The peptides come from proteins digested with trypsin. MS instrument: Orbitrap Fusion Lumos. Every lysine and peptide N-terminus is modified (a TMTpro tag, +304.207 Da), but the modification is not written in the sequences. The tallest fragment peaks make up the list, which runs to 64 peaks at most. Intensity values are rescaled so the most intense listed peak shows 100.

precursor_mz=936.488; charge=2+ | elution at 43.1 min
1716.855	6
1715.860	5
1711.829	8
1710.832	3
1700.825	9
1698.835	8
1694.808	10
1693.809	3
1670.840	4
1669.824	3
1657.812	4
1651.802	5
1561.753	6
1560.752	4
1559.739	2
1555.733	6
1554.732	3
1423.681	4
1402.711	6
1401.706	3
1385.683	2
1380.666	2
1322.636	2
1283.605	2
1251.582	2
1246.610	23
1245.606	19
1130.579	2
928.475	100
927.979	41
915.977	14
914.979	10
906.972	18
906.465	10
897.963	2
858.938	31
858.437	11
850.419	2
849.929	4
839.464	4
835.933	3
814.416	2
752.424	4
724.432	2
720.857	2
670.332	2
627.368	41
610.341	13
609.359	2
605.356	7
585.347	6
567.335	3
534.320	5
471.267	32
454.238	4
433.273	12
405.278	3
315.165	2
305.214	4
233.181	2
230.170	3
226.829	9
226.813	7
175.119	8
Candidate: QTAFSQYDRPQAR [99%]
PTMs: only the fixed ones; Formula: C75[13C]7H127N23[15N]2O25; Theoretical neutral mass: 1870.9610 Da; Backbone bonds with an ion: 9 of 12; Neutral mass: 1870.961 Da; Order not fixed by the main ion series: Q6-Y7, P10-A12
Interpreted peaks:
  927.98 p-NH3++
  627.37 y5+
  471.27 y4+
  1246.61 b8+ isotope
  1245.61 b8+
  610.34 y5-NH3+
  433.27 b1+
  175.12 y1+
  605.36 b3+
  534.32 b2+
  752.42 b4+
  839.46 b5+
  454.24 y4-NH3+
  305.21 cleaved tag
  405.28 a1+
  1401.71 b9+
  724.43 a4+
  1130.58 b7+